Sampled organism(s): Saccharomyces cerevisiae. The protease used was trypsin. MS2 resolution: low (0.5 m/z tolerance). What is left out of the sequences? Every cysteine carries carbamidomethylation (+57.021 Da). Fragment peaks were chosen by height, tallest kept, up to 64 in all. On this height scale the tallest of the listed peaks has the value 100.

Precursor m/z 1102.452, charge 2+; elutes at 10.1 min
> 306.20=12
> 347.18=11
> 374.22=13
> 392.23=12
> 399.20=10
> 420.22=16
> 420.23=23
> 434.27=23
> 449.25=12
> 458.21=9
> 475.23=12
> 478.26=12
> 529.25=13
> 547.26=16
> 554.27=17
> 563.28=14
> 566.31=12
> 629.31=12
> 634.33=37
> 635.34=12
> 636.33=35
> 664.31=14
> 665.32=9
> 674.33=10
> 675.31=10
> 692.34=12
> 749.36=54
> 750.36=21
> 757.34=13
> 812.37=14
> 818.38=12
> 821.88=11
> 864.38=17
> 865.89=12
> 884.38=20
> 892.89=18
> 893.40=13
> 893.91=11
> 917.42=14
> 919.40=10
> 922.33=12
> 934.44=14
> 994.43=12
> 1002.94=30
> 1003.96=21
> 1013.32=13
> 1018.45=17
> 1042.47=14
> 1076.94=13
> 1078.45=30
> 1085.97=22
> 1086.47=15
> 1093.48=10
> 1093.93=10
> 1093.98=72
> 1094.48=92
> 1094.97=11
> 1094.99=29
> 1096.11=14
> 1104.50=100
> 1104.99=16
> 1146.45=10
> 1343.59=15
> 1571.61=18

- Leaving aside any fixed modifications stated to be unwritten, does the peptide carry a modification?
  No.

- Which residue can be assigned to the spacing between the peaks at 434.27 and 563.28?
  The distance between the peaks is 129.01, which fits the residue mass of glutamate (E), 129.04.

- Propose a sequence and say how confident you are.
  QAGYGSQGNANDEYDAEQMR
How sure: high, 99%

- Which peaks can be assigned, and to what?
  306.20 (y2); 434.27 (y3); 563.28 (y4); 634.33 (y5); 864.38 (y15²⁺); 892.89 (y16²⁺); 1002.94 (y18²⁺); 420.23 (b4); 692.34 (b7); 934.44 (b10); 547.26 (b6-NH3); 674.33 (b7-H2O); 675.31 (b7-NH3); 917.42 (b10-NH3); 1146.45 (b12-NH3); 392.23 (a4); 449.25 (a5); 664.31 (a7); 749.36 (y6 or b8); 1093.48 (p-H2O²⁺); 635.34 (y5 isotope)